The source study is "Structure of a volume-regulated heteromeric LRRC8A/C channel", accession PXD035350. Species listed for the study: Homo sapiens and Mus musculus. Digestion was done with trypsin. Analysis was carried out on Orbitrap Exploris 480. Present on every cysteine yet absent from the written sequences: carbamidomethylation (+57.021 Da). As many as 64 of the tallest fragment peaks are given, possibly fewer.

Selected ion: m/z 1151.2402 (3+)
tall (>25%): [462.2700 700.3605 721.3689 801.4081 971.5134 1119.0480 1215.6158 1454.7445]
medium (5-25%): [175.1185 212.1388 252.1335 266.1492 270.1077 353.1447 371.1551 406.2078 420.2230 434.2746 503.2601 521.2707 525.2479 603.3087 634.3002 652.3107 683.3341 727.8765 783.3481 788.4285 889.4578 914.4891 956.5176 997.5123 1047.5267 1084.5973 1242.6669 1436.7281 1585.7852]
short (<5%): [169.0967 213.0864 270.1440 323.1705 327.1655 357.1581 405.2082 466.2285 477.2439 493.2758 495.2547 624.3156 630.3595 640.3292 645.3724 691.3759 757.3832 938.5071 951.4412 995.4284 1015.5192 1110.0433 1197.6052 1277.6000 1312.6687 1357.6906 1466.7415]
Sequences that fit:
* GAMPPAPVPAGTPAPPGPATMMPDGTLGLTPPTTER	confident, 99%
PTMs: none
Molecular formula: C151H243N39O47S3
Backbone bonds with an ion: 20 of 35
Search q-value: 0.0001
Source protein: Non-POU domain-containing octamer-binding protein (NONO, Q15233)
Position in protein: 399-434
Protein's organism: Homo sapiens
Stretches of unproven order: G1-P4, P5-A6, P7-V8, P9-A10, G11-T12, P13-A14, P16-G17, P18-M21, G25-T26, P32-T33, T34-E35
Assignments: 700.36: y_6, 1454.74: y_14, 971.51: y_9, 1119.05: y_22++, 801.41: y_7, 1215.62: b_14, 721.37: b_8, 462.27: internal PPAPV, 266.15: internal PPA, 1242.67: y_12, 525.25: b_6, 252.13: internal PPG, 1084.60: y_10, 1047.53: b_12, 420.22: internal PAPPG, 521.27: internal PPGPAT, 914.49: y_8, 175.12: y_1, 889.46: b_10, 1585.79: y_15, 683.33: y_6-NH3, 727.88: y_14++, 371.16: internal PDGT, 603.31: y_5, 270.11: internal PDG, 1436.73: y_14-H2O, 495.25: internal PAGTPA, 1110.04: y_22-H2O++, 169.10: internal PA, 1466.74: b_17, 1197.61: b_14-H2O, 327.17: internal PAGT, 1357.69: y_13, 323.17: internal APPG, 213.09: internal PD, 1312.67: b_15, 270.14: internal TPA, 357.16: b_4, 405.21: y_3